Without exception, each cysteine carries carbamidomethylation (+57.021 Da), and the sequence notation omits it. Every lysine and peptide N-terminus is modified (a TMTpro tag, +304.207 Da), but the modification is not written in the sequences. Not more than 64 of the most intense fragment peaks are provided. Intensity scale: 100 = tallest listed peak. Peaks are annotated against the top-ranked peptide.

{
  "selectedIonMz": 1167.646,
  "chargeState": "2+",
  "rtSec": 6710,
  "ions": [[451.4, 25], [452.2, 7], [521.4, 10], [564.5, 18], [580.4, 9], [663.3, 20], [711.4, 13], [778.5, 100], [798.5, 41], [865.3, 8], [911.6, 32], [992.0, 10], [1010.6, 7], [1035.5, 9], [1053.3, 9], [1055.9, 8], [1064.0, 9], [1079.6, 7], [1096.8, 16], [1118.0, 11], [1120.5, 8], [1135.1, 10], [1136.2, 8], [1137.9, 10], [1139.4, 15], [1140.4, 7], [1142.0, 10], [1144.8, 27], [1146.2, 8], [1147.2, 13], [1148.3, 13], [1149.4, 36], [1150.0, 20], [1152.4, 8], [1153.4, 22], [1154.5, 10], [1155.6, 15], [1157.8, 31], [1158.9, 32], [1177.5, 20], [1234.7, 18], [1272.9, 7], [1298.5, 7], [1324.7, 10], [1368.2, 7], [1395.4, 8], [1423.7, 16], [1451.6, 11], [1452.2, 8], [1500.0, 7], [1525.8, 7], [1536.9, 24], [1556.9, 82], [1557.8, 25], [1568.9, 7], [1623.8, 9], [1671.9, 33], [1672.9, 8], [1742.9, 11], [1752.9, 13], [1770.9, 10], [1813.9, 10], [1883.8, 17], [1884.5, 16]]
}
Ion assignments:
y1 +K	451.4
y2 +L	564.5
y3 +F	711.4
y4 +S	798.5
y5 +L	911.6
y6 +V	1010.6
y7 +F	1157.8
y8 +D	1272.9
y10 +NL	1500.0
y11 +G	1556.9
y12 +N(+0.98)	1671.9
y13 +A	1742.9
y14 +A	1813.9
b2 +SE	521.4
b4 +AA	663.3
b5 +N(+0.98)	778.5
b9	1177.5
b10 +F	1324.7
b11 +V	1423.7
b12 +L	1536.9
b13 +S	1623.8
b14 +F	1770.9
b14-H2O	1752.9
p-H2O^2+	1158.9
y1 iso1	452.2
y11 iso1	1557.8
y12 iso1	1672.9
Proposed peptide: SEAAN(+0.98)GNLDFVLSFLK (prob. 99%)
Monoisotopic mass: 2333.2764 Da | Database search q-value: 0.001 | Precursor neutral mass: 2333.277 Da

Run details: The sample was sourced from Homo sapiens. Sample details: material: cultured cells; health: pancreatic ductal adenocarcinoma (KRAS mutant); extract: total peptides (global proteome); multiplexed conditions: SCH772984 1 uM vs vehicle (DMSO), 1 h and 24 h; fraction: 16. For digestion, trypsin was used. Acquisition details: instrument Orbitrap Fusion Lumos, fragmentation CID. Fragment m/z values are accurate only to about 0.5.